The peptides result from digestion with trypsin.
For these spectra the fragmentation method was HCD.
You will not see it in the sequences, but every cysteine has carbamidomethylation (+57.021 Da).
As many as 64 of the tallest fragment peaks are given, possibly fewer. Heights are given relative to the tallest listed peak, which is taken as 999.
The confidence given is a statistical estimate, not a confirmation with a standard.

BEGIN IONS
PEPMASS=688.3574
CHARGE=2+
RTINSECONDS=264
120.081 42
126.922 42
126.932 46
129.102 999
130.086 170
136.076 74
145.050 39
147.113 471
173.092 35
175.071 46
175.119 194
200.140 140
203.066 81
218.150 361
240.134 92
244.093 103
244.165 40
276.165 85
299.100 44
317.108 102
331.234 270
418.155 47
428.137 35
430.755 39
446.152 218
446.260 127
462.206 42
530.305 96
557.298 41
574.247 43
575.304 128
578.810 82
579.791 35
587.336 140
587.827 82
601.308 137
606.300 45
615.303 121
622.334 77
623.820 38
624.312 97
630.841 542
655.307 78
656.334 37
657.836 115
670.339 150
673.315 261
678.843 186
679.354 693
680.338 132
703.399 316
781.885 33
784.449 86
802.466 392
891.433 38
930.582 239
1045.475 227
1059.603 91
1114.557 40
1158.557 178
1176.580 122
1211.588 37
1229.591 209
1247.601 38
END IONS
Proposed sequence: DSNEKVKEDLAK
Probability correct: 99%
Mods: none
Theoretical neutral mass: 1374.6991 Da
Error: +0.9 ppm
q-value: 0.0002
Fragment ions: y1-H2O 129.102 | y1-NH3 130.086 | y1 147.113 | a2 175.071 | y2-H2O 200.140 | b2 203.066 | y2 218.150 | internal-NE 244.093 | b3-H2O 299.100 | b3 317.108 | y3 331.234 | a4 418.155 | b4-H2O 428.137 | b4 446.152 | y4 446.260 | y9++ 530.305 | y5-H2O 557.298 | b5 574.247 | y5 575.304 | y10-NH3++ 578.810 | b10++ 579.791 | b11-H2O++ 606.300 | b11++ 615.303 | y11-NH3++ 622.334 | y11++ 630.841 | b6-H2O 655.307 | b6 673.315 | prec-H2O++ 679.354 | y6 703.399 | y7-H2O 784.449 | y7 802.466 | b9 1045.475 | y9 1059.603 | b10 1158.557 | b11-H2O 1211.588 | b11 1229.591